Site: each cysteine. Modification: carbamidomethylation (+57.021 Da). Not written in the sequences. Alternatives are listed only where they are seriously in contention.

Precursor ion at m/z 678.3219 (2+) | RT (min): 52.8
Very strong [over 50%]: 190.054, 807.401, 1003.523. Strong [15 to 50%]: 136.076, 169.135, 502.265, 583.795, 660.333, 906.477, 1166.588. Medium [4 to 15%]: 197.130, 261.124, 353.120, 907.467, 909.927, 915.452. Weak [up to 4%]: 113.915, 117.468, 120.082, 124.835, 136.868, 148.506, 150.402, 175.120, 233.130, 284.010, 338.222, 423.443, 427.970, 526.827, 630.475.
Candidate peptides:
* [Acetyl]-M[Oxidation]YPVFNELER (99%)
Error: +4.8 ppm
Taxon: Homo sapiens
Precursor neutral mass: 1354.629 Da
Fragment ions: 175.120 -> y1, 660.333 -> y5, 807.401 -> y6, 906.477 -> y7, 1003.523 -> y8, 502.265 -> y8^2, 1166.588 -> y9, 583.795 -> y9^2, 190.054 -> b1, 353.120 -> b2, 169.135 -> int. PV-CO, 197.130 -> int. PV, 233.130 -> int. YP-CO, 261.124 -> int. YP, 120.082 -> F immonium, 136.076 -> Y immonium

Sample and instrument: Origin (species): Homo sapiens. Fragmented using HCD.